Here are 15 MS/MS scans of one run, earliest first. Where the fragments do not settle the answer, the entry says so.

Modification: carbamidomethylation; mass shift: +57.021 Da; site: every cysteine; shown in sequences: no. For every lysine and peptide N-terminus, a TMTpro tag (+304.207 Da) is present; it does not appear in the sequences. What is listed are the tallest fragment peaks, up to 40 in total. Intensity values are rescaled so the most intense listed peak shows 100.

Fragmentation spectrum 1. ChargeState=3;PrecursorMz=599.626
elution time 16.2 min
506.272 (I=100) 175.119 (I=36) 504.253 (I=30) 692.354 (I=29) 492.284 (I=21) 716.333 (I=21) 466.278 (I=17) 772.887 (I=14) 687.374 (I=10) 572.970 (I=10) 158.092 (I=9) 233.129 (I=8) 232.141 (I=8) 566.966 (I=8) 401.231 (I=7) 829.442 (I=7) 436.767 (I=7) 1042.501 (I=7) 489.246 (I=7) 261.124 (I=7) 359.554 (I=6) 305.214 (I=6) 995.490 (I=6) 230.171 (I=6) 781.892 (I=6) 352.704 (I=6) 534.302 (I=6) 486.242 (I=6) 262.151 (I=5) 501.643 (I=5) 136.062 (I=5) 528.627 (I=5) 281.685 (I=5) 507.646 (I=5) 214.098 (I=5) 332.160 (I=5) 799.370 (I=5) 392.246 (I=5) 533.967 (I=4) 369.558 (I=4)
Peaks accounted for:
175.119 → y1
262.151 → y2
504.253 → y4
716.333 → y6
352.704 → b3 2+
401.231 → b4 2+
158.092 → y1-NH3
486.242 → y4-H2O
799.370 → y7-H3PO4
995.490 → y9-H3PO4
687.374 → b3-NH3
492.284 → b6-H3PO4 2+
566.966 → parent-H3PO4 3+
305.214 → tag ion
Candidate: RENPVT[Phospho]PDQNSR
Confidence: 0.99

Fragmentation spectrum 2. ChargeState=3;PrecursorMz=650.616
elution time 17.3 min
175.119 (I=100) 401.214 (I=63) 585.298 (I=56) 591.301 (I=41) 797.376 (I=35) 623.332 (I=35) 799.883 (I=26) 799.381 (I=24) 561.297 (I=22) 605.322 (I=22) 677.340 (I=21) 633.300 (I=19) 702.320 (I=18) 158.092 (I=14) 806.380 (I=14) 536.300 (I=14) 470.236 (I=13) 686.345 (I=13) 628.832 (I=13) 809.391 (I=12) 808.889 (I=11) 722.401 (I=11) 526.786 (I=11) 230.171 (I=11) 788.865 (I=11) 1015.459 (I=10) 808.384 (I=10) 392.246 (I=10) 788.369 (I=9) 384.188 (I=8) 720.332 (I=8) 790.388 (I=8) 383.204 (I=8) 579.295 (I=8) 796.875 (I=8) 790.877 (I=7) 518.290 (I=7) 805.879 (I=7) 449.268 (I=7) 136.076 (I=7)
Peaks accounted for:
175.119 → y1
401.214 → y3
392.246 → b1
449.268 → b2
536.300 → b3
623.332 → b4
722.401 → b5
158.092 → y1-NH3
383.204 → y3-H2O
384.188 → y3-NH3
470.236 → y4-H3PO4
633.300 → y5-H3PO4
720.332 → y6-H3PO4
518.290 → b3-H2O
605.322 → b4-H2O
561.297 → b9-H3PO4 2+
136.076 → Imm-Y
Candidate: SGSSVS[Phospho]SRSYS[Phospho]PER
Confidence: 0.35
Other possibilities: SGSSVSSRS[Phospho]YS[Phospho]PER (prob. 0.35); SGSSVSS[Phospho]RSYS[Phospho]PER (prob. 0.30)
The peaks do not settle the modification site.

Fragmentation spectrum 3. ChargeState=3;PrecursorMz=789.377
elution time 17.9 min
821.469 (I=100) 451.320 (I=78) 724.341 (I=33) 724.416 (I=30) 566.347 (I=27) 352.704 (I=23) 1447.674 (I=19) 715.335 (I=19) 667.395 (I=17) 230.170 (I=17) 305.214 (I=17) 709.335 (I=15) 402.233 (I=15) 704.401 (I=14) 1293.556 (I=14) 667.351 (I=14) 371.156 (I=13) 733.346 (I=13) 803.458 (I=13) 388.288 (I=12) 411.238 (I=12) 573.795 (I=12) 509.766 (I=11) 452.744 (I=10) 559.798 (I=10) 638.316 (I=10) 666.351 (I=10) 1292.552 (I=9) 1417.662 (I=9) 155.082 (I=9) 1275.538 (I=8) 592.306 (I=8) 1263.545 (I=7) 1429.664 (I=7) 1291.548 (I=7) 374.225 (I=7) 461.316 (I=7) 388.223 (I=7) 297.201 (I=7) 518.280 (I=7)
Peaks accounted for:
451.320 → y1
566.347 → y2
667.395 → y3
724.416 → y4
821.469 → y5
411.238 → y5 2+
461.316 → b1
803.458 → y5-H2O
402.233 → y5-H2O 2+
704.401 → b4-H3PO4
352.704 → b4-H3PO4 2+
388.223 → b5-H3PO4 2+
452.744 → b6-H3PO4 2+
509.766 → b7-H3PO4 2+
573.795 → b8-H3PO4 2+
638.316 → b9-H3PO4 2+
1447.674 → b11-H3PO4
724.341 → b11-H3PO4 2+
155.082 → int PG
371.156 → int DPGT
305.214 → tag ion
Candidate: RSSS[Phospho]AENQEGDPGTDK
Confidence: 0.60
Other possibilities: RSS[Phospho]SAENQEGDPGTDK (prob. 0.20); RS[Phospho]SSAENQEGDPGTDK (prob. 0.15)
The peaks do not settle the modification site.

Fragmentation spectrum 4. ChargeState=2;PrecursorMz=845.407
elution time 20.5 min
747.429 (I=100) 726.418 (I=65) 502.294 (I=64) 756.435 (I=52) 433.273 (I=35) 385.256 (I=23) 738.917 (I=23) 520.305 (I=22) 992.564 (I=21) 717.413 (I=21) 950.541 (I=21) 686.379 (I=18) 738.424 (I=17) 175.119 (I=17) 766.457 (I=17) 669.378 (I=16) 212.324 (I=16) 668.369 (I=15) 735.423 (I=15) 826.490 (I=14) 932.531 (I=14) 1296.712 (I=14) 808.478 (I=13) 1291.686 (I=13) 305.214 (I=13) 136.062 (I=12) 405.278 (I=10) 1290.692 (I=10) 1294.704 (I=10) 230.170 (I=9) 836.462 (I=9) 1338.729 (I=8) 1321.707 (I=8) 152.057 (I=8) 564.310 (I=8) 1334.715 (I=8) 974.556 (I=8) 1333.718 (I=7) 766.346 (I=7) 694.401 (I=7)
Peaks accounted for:
175.119 → y1
385.256 → y3
826.490 → y7
433.273 → b1
808.478 → y7-H2O
992.564 → y9-H3PO4
502.294 → b2-H3PO4
766.346 → b4-H3PO4
405.278 → a1
305.214 → tag ion
Candidate: QS[Phospho]PS[Phospho]PSTRPIR
Confidence: 0.35
Other possibilities: QSPS[Phospho]PS[Phospho]TRPIR (prob. 0.25); QS[Phospho]PSPS[Phospho]TRPIR (prob. 0.20); QSPS[Phospho]PST[Phospho]RPIR (prob. 0.10)
The peaks do not settle the modification site.

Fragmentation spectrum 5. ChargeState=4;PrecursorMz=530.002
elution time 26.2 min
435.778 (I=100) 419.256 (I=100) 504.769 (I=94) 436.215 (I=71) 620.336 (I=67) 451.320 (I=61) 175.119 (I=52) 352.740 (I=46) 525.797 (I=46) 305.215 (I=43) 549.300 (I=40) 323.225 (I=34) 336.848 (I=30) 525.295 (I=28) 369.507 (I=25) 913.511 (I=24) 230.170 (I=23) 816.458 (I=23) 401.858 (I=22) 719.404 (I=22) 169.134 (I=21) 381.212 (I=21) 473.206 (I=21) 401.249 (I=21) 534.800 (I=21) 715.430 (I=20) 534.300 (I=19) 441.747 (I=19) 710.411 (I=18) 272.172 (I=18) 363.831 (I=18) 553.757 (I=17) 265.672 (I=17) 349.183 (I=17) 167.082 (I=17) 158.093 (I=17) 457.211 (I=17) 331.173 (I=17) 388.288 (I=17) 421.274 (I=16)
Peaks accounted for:
175.119 → y1
349.183 → y3
436.215 → y4
549.300 → y5
620.336 → y6
719.404 → y7
816.458 → y8
913.511 → y9
419.256 → b1
158.093 → y1-NH3
331.173 → y3-H2O
553.757 → b7-H3PO4 2+
305.215 → tag ion
Candidate: NHS[Phospho]GSRT[Phospho]PPVALSSSR
Confidence: 0.55
Other possibilities: NHSGS[Phospho]RT[Phospho]PPVALSSSR (prob. 0.20); NHS[Phospho]GS[Phospho]RTPPVALSSSR (prob. 0.20)
The peaks do not settle the modification site.

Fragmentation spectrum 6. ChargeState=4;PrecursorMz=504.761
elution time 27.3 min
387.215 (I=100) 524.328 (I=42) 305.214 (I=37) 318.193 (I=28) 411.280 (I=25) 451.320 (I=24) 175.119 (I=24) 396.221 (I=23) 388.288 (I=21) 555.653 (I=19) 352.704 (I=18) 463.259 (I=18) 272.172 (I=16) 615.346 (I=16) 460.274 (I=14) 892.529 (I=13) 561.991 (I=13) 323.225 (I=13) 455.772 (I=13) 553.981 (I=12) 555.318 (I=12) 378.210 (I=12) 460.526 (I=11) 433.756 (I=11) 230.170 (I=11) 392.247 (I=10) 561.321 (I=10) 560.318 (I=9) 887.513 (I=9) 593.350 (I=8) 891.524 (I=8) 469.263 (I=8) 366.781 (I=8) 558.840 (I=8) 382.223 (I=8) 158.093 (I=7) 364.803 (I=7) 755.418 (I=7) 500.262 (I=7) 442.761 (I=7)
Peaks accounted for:
451.320 → y1
411.280 → y4 2+
524.328 → y6 2+
392.247 → b1
318.193 → b3 2+
558.840 → y7-H3PO4 2+
352.704 → b4-H3PO4 2+
500.262 → parent-H2O 4+
305.214 → tag ion
Candidate: SSRS[Phospho]S[Phospho]PELTRK
Confidence: 0.85
Other possibilities: SS[Phospho]RSS[Phospho]PELTRK (prob. 0.05)
The peaks do not settle the modification site.

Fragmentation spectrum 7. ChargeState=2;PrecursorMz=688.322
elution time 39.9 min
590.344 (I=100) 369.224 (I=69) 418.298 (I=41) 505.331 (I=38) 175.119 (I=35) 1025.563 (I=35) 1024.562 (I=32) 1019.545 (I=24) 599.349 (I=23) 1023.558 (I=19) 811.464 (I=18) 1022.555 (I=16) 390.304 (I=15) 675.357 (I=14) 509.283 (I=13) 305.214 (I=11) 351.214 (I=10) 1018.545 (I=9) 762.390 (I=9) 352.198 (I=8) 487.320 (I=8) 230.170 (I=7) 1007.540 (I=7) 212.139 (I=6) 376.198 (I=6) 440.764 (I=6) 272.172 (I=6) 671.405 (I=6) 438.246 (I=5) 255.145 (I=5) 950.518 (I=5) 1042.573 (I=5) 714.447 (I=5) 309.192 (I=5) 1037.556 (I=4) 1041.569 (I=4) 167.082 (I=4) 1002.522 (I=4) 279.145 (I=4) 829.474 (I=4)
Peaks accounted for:
175.119 → y1
272.172 → y2
369.224 → y3
418.298 → b1
505.331 → b2
255.145 → y2-NH3
351.214 → y3-H2O
352.198 → y3-NH3
438.246 → y4-H3PO4
509.283 → y5-H3PO4
487.320 → b2-H2O
671.405 → b4-H3PO4
390.304 → a1
305.214 → tag ion
Candidate: LSPS[Phospho]AS[Phospho]PPR
Confidence: 0.98

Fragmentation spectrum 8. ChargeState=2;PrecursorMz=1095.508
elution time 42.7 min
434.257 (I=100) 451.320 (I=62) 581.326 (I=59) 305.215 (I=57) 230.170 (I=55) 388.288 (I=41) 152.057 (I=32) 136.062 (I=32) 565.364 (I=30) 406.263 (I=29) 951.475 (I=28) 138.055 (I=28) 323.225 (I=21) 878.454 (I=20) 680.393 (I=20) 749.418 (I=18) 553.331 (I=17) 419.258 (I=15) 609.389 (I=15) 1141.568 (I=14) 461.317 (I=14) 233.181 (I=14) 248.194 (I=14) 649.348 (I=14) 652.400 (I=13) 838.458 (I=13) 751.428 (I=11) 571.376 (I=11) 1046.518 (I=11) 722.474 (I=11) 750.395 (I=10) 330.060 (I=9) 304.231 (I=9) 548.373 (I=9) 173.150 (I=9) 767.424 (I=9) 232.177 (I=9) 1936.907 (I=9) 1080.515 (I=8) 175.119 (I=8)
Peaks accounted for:
451.320 → y1
565.364 → y2
751.428 → y4
838.458 → y5
1141.568 → y8
434.257 → b1
581.326 → b2
680.393 → b3
767.424 → b4
749.418 → b4-H2O
951.475 → b6-H3PO4
1080.515 → b7-H3PO4
406.263 → a1
553.331 → a2
652.400 → a3
1046.518 → parent-H3PO4 2+
305.215 → tag ion
Candidate: EFVSS[Phospho]DESSSGENK
Confidence: 0.95

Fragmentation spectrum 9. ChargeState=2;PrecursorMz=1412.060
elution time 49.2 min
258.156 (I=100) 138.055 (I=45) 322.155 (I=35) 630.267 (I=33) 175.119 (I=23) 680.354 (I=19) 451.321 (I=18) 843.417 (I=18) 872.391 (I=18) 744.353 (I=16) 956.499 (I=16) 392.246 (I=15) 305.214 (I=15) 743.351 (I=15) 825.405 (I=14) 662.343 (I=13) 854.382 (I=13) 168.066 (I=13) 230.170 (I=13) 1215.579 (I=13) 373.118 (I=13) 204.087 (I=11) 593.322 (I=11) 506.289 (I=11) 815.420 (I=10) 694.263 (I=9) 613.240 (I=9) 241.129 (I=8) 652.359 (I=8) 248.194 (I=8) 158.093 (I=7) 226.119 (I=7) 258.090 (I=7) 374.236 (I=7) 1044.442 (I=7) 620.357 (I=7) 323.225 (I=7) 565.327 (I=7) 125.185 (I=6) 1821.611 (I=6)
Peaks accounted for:
175.119 → y1
322.155 → y2
694.263 → y5
392.246 → b1
506.289 → b2
593.322 → b3
680.354 → b4
843.417 → b5
956.499 → b6
1215.579 → b9
158.093 → y1-NH3
258.156 → y2-CH4SO
630.267 → y5-CH4SO
743.351 → y6-CH4SO
872.391 → y7-CH4SO
1044.442 → y9-CH4SO
662.343 → b4-H2O
825.405 → b5-H2O
565.327 → a3
652.359 → a4
815.420 → a5
373.118 → int PCD
305.214 → tag ion
Candidate: SNSSYLGSDEM[Oxidation]GS[Phospho]GDELPCDM[Oxidation]R
Confidence: 0.85
Other possibilities: SNSSYLGS[Phospho]DEM[Oxidation]GSGDELPCDM[Oxidation]R (prob. 0.05)
The peaks do not settle the modification site.

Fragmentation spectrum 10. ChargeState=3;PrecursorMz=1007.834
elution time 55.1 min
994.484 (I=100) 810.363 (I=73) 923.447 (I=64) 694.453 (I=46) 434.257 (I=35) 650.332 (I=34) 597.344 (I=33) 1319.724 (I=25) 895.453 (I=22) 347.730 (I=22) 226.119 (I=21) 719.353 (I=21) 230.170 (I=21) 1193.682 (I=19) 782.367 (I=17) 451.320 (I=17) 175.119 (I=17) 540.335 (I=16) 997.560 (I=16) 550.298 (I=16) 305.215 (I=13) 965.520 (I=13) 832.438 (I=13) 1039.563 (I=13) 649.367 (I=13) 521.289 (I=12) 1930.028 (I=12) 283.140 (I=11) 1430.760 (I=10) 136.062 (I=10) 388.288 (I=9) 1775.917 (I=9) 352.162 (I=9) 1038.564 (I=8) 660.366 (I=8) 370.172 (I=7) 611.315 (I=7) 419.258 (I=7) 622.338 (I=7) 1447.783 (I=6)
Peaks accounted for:
175.119 → y1
694.453 → y3
347.730 → y3 2+
997.560 → y6
1193.682 → y8
597.344 → y8 2+
434.257 → b1
521.289 → b2
650.332 → b3
810.363 → b4
923.447 → b5
994.484 → b6
1319.724 → y10-H3PO4
660.366 → y10-H3PO4 2+
1447.783 → y11-H3PO4
1930.028 → y16-H3PO4
965.520 → y16-H3PO4 2+
622.338 → a3
782.367 → a4
895.453 → a5
226.119 → int PQ
283.140 → int PQG
370.172 → int PQGS
611.315 → int PQGSLQ
305.215 → tag ion
Candidate: ESECLAPQGSLQGS[Phospho]PVSTDSKR
Confidence: 0.99

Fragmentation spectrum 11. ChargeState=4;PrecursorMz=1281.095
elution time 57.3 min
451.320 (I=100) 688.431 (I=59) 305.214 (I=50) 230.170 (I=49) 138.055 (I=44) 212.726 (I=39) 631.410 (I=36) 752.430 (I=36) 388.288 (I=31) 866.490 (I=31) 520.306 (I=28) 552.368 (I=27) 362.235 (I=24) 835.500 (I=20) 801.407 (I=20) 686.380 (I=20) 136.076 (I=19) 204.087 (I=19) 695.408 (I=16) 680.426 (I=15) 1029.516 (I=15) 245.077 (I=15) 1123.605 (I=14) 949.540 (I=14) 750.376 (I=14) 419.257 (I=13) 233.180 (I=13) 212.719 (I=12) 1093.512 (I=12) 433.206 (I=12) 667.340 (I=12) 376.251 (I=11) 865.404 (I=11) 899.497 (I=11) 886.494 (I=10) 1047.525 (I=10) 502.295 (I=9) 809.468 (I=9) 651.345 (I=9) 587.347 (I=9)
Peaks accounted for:
451.320 → y1
552.368 → y2
680.426 → y3
809.468 → y4
866.490 → y5
886.494 → y11 2+
362.235 → b1
419.257 → b2
520.306 → b3
667.340 → b4
502.295 → b3-H2O
750.376 → b5-H3PO4
865.404 → b6-H3PO4
1093.512 → b8-H3PO4
305.214 → tag ion
Candidate: GGTM[Oxidation]T[Phospho]DLDEQDDESM[Oxidation]ETTGKDEDENSTGNKGEQTK
Confidence: 0.85
Other possibilities: none of these (prob. 0.15)

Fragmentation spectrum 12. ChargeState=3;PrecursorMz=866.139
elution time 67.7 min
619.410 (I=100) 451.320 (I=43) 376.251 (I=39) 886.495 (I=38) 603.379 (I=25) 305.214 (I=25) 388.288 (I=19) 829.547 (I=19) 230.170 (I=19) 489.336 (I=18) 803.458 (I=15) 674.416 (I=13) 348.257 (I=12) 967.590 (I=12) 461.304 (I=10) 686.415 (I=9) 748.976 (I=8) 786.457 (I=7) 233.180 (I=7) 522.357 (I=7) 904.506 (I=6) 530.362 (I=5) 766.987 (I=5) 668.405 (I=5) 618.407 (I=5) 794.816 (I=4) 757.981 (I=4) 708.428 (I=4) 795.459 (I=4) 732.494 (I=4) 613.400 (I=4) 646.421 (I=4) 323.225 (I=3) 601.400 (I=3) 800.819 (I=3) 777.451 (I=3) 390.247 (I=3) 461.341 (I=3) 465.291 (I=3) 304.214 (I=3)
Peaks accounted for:
451.320 → y1
522.357 → y2
619.410 → y3
732.494 → y4
829.547 → y5
376.251 → b1
489.336 → b2
603.379 → b3
674.416 → b4
803.458 → b5
601.400 → y3-H2O
757.981 → y9-H3PO4 2+
886.495 → b6-H3PO4
708.428 → b8-H3PO4 2+
348.257 → a1
461.341 → a2
646.421 → a4
530.362 → int PK
305.214 → tag ion
Candidate: ALNAET[Phospho]PKSS[Phospho]PLPAK
Confidence: 0.75
Other possibilities: ALNAET[Phospho]PKS[Phospho]SPLPAK (prob. 0.10); ALNAETPKS[Phospho]S[Phospho]PLPAK (prob. 0.10)
The peaks do not settle the modification site.

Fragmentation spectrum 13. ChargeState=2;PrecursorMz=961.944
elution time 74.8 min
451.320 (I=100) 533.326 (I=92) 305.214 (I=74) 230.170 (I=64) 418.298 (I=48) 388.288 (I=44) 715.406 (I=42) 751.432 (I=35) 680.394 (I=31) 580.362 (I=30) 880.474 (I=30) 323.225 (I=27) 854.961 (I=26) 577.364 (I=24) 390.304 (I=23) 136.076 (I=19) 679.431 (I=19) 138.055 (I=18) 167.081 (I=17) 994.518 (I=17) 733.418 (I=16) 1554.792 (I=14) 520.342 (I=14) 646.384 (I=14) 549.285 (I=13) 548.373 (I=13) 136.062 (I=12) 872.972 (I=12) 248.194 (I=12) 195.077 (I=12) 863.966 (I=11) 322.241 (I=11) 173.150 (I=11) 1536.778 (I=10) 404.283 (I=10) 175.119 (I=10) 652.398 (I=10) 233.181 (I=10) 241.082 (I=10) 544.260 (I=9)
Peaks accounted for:
451.320 → y1
418.298 → b1
533.326 → b2
680.394 → b3
751.432 → b4
880.474 → b5
994.518 → b6
520.342 → y2-H3PO4
577.364 → y3-H3PO4
733.418 → b4-H2O
390.304 → a1
652.398 → a3
305.214 → tag ion
Candidate: LDFAENSS[Phospho]GS[Phospho]K
Confidence: 0.55
Other possibilities: LDFAENS[Phospho]SGS[Phospho]K (prob. 0.40)
The peaks do not settle the modification site.

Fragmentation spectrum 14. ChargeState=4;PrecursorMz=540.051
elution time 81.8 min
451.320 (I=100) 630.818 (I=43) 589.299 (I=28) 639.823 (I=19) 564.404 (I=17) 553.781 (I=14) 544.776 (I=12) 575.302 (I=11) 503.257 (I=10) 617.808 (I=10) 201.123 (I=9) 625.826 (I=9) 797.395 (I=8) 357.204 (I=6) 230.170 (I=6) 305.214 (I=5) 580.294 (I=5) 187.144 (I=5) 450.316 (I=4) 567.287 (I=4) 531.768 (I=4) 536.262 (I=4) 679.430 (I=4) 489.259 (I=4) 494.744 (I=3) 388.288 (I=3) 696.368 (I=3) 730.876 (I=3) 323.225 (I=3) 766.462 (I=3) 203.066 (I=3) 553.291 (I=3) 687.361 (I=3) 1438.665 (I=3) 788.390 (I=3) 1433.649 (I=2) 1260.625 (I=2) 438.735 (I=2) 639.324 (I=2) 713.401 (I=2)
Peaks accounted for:
451.320 → y1
564.404 → y2
679.430 → y3
766.462 → y4
713.401 → b3
357.204 → b3 2+
438.735 → b4 2+
503.257 → b5 2+
553.781 → b6 2+
589.299 → b7 2+
639.823 → b8 2+
696.368 → b9 2+
797.395 → b11 2+
494.744 → b5-NH3 2+
544.776 → b6-H2O 2+
580.294 → b7-H2O 2+
1260.625 → b8-H2O
630.818 → b8-H2O 2+
687.361 → b9-H2O 2+
730.876 → b10-H2O 2+
788.390 → b11-H2O 2+
201.123 → int LS
203.066 → int SD
305.214 → tag ion
Candidate: HRDYETATLSDIK
Confidence: 0.99

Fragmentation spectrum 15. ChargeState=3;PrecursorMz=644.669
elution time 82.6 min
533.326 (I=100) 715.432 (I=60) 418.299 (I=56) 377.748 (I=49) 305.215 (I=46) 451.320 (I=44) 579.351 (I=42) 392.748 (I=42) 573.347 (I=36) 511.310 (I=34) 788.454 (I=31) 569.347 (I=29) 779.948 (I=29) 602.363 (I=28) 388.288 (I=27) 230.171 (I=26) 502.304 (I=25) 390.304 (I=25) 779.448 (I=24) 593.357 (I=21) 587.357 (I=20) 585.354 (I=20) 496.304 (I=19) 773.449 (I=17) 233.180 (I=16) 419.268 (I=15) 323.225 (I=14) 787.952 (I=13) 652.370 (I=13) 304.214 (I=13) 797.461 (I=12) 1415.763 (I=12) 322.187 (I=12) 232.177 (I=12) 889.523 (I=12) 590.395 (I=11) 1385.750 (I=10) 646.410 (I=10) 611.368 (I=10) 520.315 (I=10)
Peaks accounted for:
451.320 → y1
304.214 → y2 2+
377.748 → y3 2+
418.299 → b1
533.326 → b2
646.410 → b3
590.395 → y2-NH3
419.268 → y4-H3PO4 2+
511.310 → y6-H3PO4 2+
715.432 → b4-H3PO4
390.304 → a1
305.215 → tag ion
Candidate: IDIS[Phospho]PST[Phospho]FRK
Confidence: 0.90
Other possibilities: IDIS[Phospho]PS[Phospho]TFRK (prob. 0.10)
The peaks do not settle the modification site.

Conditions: Organism(s): Mus musculus. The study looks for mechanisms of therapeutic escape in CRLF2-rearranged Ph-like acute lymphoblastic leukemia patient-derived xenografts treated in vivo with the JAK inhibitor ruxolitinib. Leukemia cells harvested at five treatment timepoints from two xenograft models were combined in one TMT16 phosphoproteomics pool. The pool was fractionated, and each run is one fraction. Digest: trypsin. The peptide ions were fragmented by HCD; the mass spectrometer was Q Exactive HF.